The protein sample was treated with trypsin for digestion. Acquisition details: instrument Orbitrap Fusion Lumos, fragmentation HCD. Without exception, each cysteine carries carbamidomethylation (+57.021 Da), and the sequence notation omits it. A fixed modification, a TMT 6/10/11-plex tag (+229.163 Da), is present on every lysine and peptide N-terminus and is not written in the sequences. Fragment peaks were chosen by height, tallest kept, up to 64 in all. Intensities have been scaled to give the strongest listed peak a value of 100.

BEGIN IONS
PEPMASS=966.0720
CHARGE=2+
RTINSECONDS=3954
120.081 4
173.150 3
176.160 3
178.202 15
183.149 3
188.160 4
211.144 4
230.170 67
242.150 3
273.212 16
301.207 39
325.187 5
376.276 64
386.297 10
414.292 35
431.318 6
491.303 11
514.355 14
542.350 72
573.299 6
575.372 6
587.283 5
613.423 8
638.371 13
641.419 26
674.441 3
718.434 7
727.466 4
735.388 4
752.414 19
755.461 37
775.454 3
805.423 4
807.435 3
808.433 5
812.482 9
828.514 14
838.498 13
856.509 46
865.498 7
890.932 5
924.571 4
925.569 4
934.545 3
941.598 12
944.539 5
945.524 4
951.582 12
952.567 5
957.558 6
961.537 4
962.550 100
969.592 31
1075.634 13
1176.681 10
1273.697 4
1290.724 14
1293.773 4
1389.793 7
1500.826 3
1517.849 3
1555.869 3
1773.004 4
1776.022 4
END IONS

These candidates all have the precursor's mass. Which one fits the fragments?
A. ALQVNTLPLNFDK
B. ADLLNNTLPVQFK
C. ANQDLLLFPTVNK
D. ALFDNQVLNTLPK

A.

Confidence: almost certain, 99%
Labelled peaks:
| m/z | ion |
|---|---|
| 962.55 | y6 |
| 542.35 | b3 |
| 230.17 | cleaved tag |
| 376.28 | y1 |
| 856.51 | b6 |
| 301.21 | b1 |
| 755.46 | b5 |
| 414.29 | b2 |
| 969.59 | b7 |
| 641.42 | b4 |
| 752.41 | y4 |
| 273.21 | a1 |
| 514.36 | a3 |
| 828.51 | a6 |
| 1290.72 | y9 |
| 1075.63 | y7 |
| 638.37 | y3 |
| 838.50 | b6-H2O |
| 941.60 | a7 |
| 951.58 | b7-H2O |
| 491.30 | y2 |
| 1176.68 | y8 |
| 386.30 | a2 |
| 613.42 | a4 |
| 865.50 | y5 |
| 1389.79 | y10 |
| 957.56 | precursor-NH3++ |
| 325.19 | internal-PLN |
| 587.28 | internal-PLNFD |
| 944.54 | y6-H2O |
| 952.57 | b7-NH3 |
| 727.47 | a5 |
| 1293.77 | b10 |
| 211.14 | internal-LP |
| 120.08 | imm(F) |
| 945.52 | y6-NH3 |
| 735.39 | y4-NH3 |
| 1273.70 | y9-NH3 |
| 183.15 | internal-LP-CO |
| 1555.87 | b12 |
| 1517.85 | y11 |
| 1500.83 | y11-NH3 |
| 242.15 | internal-LQ |